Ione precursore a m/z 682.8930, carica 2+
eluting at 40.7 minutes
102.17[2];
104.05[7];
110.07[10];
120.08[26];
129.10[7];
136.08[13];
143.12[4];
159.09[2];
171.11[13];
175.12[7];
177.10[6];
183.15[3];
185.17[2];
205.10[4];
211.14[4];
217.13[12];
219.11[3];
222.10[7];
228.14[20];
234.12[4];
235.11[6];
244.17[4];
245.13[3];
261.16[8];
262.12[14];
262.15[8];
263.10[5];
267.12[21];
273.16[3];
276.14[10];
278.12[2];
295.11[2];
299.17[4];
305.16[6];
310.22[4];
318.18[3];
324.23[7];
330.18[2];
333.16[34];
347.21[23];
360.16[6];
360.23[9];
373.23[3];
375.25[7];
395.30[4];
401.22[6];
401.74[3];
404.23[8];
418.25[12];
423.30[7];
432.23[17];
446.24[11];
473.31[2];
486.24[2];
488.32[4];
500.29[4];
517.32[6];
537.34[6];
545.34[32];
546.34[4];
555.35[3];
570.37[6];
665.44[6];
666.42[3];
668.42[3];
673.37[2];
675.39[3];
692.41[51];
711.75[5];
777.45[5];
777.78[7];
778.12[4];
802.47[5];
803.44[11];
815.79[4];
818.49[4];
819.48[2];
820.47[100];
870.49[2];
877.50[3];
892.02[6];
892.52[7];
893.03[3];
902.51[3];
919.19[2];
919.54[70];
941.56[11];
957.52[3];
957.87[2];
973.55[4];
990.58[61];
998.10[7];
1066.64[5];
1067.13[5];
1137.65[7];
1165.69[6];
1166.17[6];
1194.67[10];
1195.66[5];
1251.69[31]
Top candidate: IGGFAVQFGLLSR (confidence 0.75); alternatively IGGFAVQFGLISR (confidence 0.25)
I/L variants: identical fragment masses.
Neutral mass: 1363.771 Da
Peak annotations (best match):
120.08  imm. F
143.12  a2
171.11  b2
175.12  y1
177.10  GF-CO internal
205.10  GF internal
219.11  FA internal
228.14  b3
262.12  GGF internal
262.15  y2
276.14  QF internal
299.17  AVQ internal
318.18  FAV internal
333.16  QFG internal
401.74  y7-H2O²⁺
418.25  a5
432.23  VQFG internal
446.24  b5
488.32  y4
545.34  y5
673.37  b7
675.39  y6-NH3
692.41  y6
802.47  y7-H2O
803.44  y7-NH3
820.47  y7
902.51  y8-NH3
919.54  y8
973.55  y9-NH3
990.58  y9
1137.65  y10
1194.67  y11
1251.69  y12

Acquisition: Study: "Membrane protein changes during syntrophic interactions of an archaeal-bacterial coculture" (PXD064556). The study's record names Nitratidesulfovibrio vulgaris str. Hildenborough and Methanococcus maripaludis S2. Experimental condition: material: whole cells; medium: CCMA medium, anaerobic, 37 °C; time: stationary phase. Enzymatic digestion was performed using trypsin. Which instrument and fragmentation? Orbitrap Exploris 480 and HCD.